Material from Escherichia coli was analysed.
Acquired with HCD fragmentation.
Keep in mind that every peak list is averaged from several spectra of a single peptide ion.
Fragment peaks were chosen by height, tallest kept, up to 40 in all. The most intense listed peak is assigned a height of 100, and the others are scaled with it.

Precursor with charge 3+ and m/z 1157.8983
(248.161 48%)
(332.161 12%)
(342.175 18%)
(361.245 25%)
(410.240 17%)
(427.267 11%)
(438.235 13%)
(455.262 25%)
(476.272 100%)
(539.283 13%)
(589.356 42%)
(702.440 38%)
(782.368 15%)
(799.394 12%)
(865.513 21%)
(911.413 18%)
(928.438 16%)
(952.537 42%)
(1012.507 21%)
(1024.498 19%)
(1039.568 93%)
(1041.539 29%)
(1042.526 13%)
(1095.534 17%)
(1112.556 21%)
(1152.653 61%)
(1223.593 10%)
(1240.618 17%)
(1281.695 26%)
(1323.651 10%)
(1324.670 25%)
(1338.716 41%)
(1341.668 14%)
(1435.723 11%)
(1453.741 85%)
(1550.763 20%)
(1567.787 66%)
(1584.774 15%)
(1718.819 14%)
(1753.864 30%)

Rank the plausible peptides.
  GGLNLTNEELAQTFTEWNN(deam)GELSSYLIDITK [very high, 98%]

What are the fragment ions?
248.16 y2, 361.25 y3, 476.27 y4, 589.36 y5, 702.44 y6, 952.54 y8, 1039.57 y9, 1152.65 y10, 1281.70 y11, 1338.72 y12, 1453.74 y13, 1567.79 y14, 1753.86 y15, 342.18 b4, 455.26 b5, 799.39 b8, 928.44 b9, 1112.56 b11, 1240.62 b12, 1341.67 b13, 1718.82 b16, 1435.72 y13-H2O, 1550.76 y14-NH3, 438.24 b5-NH3, 539.28 b6-NH3, 782.37 b8-NH3, 911.41 b9-NH3, 1024.50 b10-NH3, 1095.53 b11-NH3, 1223.59 b12-NH3, 1323.65 b13-H2O, 427.27 a5

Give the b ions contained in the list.
b4, b5, b8, b9, b11, b12, b13 and b16.

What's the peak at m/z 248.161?
The ion y2 accounts for m/z 248.161: the last 2 residues (TK), charge 1+.

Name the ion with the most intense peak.
m/z 476.272 = y4; the last 4 residues (DITK), charge 1+.